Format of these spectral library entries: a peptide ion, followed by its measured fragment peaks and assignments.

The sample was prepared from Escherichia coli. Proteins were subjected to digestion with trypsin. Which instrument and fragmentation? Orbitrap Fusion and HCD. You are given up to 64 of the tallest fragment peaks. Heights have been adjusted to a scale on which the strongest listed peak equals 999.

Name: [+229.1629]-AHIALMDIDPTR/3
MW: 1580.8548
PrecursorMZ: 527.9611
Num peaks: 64
110.071 20 imm(H)
120.081 26
150.058 15
157.133 40 internal IA-CO
159.091 32
169.133 22
171.113 15 internal PT-CO
175.119 109 y(1)
181.604 18
181.611 103
185.128 26 internal IA
199.107 26 internal PT
201.123 24 internal DI-CO
205.642 129
217.136 26
219.639 109 b(2)^2
229.118 19 internal DI
230.176 87
247.074 28 internal MD
247.202 20
259.140 27 y(2)-NH3
262.184 80
273.218 24 a(1)
276.181 349 b(3)^2
297.703 45
301.213 144 b(1)
311.182 41
311.700 484 b(4)^2
313.187 15
354.244 20
355.208 21 y(3)-H2O
356.192 100 y(3)-NH3
358.234 17
360.158 24 internal LMD
368.242 101 b(5)^2
373.219 817 y(3)
376.281 41
410.277 92 a(2)
429.308 126
437.268 36
438.272 999 b(2)
447.318 25
454.277 16
457.303 37
471.219 26 y(4)-NH3
477.281 14
488.246 60 y(4)
489.366 32
491.276 68 b(7)^2
492.292 14
500.381 20
518.355 15
523.361 33 a(3)
551.356 145 b(3)
566.352 22
601.330 158 y(5)
622.393 244 b(4)
716.356 222 y(6)
734.372 16
735.477 41 b(5)
847.396 179 y(7)
960.480 144 y(8)
981.541 22 b(7)
1031.517 86 y(9)
P(correct): 99%

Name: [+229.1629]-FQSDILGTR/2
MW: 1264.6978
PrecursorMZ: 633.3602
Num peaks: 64
116.071 16
120.081 30 imm(F)
123.063 27
136.076 78
158.092 83 y(1)-NH3
159.076 19 internal GT
171.113 19 internal LG
175.119 202 y(1)
176.166 43
181.610 25
188.166 43
228.134 30
230.176 328
248.187 51
259.140 44 y(2)-NH3
269.124 16
276.167 20 y(2)
298.151 33
316.162 86 y(3)-NH3
333.188 40 y(3)
349.250 69
376.282 48
377.245 116
429.245 36 y(4)-NH3
446.272 43 y(4)
477.309 22
489.366 31
505.304 73
549.231 22
559.356 417 y(5)
563.261 19
592.336 31
602.341 45
604.345 27
611.346 54
620.282 102
624.354 76 prec-H2O^2
624.847 36 prec-NH3^2
635.378 32
672.876 18
674.383 25 y(6)
677.386 17
678.390 19
707.362 624 b(4)
749.324 68
761.415 60 y(7)
776.456 16
777.459 20
792.451 28
820.446 259 b(5)
871.463 20 y(8)-H2O
872.447 25 y(8)-NH3
873.585 19
889.473 122 y(8)
905.535 16 a(6)
933.529 117 b(6)
976.451 42
990.551 76 b(7)
1036.541 116
1089.567 38
1090.551 102
1107.577 999
1107.679 121
1109.607 17
P(correct): 99%

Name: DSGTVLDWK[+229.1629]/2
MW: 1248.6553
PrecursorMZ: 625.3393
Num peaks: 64
120.080 264
147.112 77
159.076 72
173.128 134
175.071 131 a(2)
175.118 181
181.249 112
181.608 476
185.055 93 b(2)-H2O
185.164 89
186.123 73
201.123 70
203.066 254 b(2)
204.134 336
215.102 62
228.097 164 internal SGT-H2O
230.176 405
240.134 96
242.077 289 b(3)-H2O
246.108 65 internal SGT
246.156 63
248.187 353
260.087 65 b(3)
287.198 56
297.119 54
315.129 80
319.161 139
325.114 192
327.166 77
333.140 58 a(4)
343.124 808 b(4)-H2O
358.271 126
361.135 223 b(4)
376.281 720 y(1)
386.266 278
388.264 55
397.171 68
414.197 143
437.797 69
442.193 233 b(5)-H2O
460.203 65 b(5)
484.324 67
502.317 66
503.323 105
554.356 248
562.361 911 y(2)
611.041 64
645.387 64
677.388 653 y(3)
678.391 707
685.396 293
686.399 402
771.437 55
772.439 67
790.472 562 y(4)
791.474 999
805.472 100
814.480 143
832.465 138
833.468 263
859.004 270
889.540 125 y(5)
890.543 314
1047.562 86
P(correct): 99%

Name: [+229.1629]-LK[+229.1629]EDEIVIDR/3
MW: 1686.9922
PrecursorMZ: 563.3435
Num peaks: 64
158.092 29 y(1)-NH3
159.139 29
175.119 326 y(1)
176.166 34
188.166 20
230.177 145
273.119 45 y(2)-NH3
290.146 19 y(2)
315.266 20 a(1)
317.209 14
336.769 17
343.261 29 b(1)
350.766 29 b(2)^2
376.282 25
386.204 21 y(3)-NH3
401.290 27
403.230 19 y(3)
415.288 38 b(3)^2
424.293 13
436.809 17
447.320 16
472.300 16
472.801 317 b(4)^2
500.801 18
502.299 32 y(4)
523.325 51
529.325 20
536.822 16
537.323 311 b(5)^2
542.393 16
554.361 19
557.340 43 prec-H2O^3
579.867 81
593.367 16
593.865 305 b(6)^2
615.383 42 y(5)
629.401 37
643.399 230 b(7)^2
671.436 18
673.383 75 y(9)^2
699.941 49 b(8)^2
729.926 70
744.426 115 y(6)
756.439 26
756.933 95
757.453 220 b(9)^2
765.402 20
765.444 999
779.442 33
786.463 68
809.523 15
859.452 29 y(7)
896.555 18
915.506 24
966.589 16
967.592 164
988.495 23 y(8)
1028.589 25
1127.658 27
1187.627 16
1300.711 19
1354.725 28
1355.766 70
1371.749 112
P(correct): 99%